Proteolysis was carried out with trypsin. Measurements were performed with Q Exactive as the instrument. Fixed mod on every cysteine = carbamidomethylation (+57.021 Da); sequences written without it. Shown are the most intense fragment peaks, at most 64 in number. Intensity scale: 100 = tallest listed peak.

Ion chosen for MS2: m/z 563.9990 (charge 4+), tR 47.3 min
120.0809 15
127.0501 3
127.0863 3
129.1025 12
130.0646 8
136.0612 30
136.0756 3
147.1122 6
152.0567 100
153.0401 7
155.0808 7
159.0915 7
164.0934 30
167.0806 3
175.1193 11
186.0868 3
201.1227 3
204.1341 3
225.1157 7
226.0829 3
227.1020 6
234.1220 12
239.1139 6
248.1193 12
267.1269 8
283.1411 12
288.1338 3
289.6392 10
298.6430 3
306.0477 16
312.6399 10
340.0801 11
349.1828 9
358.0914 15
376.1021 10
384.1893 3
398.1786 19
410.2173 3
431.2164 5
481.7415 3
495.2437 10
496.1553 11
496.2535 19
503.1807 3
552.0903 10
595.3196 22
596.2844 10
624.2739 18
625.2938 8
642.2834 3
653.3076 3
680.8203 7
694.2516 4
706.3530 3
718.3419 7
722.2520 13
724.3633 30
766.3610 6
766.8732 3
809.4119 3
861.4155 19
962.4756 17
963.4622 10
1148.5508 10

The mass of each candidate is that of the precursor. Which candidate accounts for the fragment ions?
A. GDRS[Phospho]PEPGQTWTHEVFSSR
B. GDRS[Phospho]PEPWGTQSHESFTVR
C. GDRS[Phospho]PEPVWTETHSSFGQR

Candidate A: GDRS[Phospho]PEPGQTWTHEVFSSR.

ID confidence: high
Assignments: 175.1193: y1 | 349.1828: y3 | 496.2535: y4 | 595.3196: y5 | 724.3633: y6 | 861.4155: y7 | 431.2164: y7^2 | 962.4756: y8 | 481.7415: y8^2 | 1148.5508: y9 | 625.2938: y10^2 | 766.3610: y13^2 | 642.2834: y16^3 | 496.1553: b4 | 722.2520: b6 | 706.3530: y6-H2O | 680.8203: y11-NH3^2 | 398.1786: b4-H3PO4 | 248.1193: b5-H3PO4^2 | 624.2739: b6-H3PO4 | 312.6399: b6-H3PO4^2 | 127.0863: int. PG-CO | 155.0808: int. PG | 186.0868: int. GQ | 227.1020: int. PE | 239.1139: int. TH | 283.1411: int. PGQ | 288.1338: int. TW | 384.1893: int. PGQT | 120.0809: immonium F | 159.0915: immonium W